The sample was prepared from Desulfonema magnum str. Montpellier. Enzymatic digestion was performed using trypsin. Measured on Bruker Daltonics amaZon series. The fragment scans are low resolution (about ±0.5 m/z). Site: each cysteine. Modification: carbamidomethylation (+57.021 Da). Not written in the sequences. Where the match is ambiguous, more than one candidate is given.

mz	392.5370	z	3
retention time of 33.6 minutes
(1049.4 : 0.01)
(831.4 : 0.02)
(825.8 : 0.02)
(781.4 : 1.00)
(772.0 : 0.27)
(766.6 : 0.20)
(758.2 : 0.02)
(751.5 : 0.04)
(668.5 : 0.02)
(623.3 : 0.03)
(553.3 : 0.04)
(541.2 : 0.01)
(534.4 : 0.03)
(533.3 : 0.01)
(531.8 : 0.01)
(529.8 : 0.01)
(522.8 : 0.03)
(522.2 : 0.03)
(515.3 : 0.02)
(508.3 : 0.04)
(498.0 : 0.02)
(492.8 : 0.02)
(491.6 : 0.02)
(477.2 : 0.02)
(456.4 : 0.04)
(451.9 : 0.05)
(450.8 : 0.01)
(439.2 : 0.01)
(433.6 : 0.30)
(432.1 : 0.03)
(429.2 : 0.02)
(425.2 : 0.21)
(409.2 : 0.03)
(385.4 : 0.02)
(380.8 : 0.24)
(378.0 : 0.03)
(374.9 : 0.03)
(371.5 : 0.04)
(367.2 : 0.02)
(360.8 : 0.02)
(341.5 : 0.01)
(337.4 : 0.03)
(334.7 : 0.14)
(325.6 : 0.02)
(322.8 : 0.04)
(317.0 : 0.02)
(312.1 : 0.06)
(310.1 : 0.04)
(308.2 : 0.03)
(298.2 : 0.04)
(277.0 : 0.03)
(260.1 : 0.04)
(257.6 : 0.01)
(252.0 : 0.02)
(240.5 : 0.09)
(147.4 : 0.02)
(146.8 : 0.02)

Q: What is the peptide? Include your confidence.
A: THIGVDQDYK
Confidence in the match: 99%

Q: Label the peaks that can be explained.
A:
310.1,y2+
312.1,b6++
334.7,y5++
409.2,b4+
425.2,y3+
433.6,b8++
508.3,b5+
515.3,b9++
553.3,y4+
623.3,b6+
668.5,y5+
751.5,b7+

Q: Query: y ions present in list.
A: y2, y3, y4 and y5.

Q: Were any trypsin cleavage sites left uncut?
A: None present.

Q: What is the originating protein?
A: Carbon monoxide dehydrogenase (cdhA2, A0A975BSU9), residues 223 to 232; it is shared, with other genes numbering 1.

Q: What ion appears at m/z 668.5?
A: At m/z 668.5 the ion is y5+, which denotes the last 5 residues (DQDYK), charge 1+.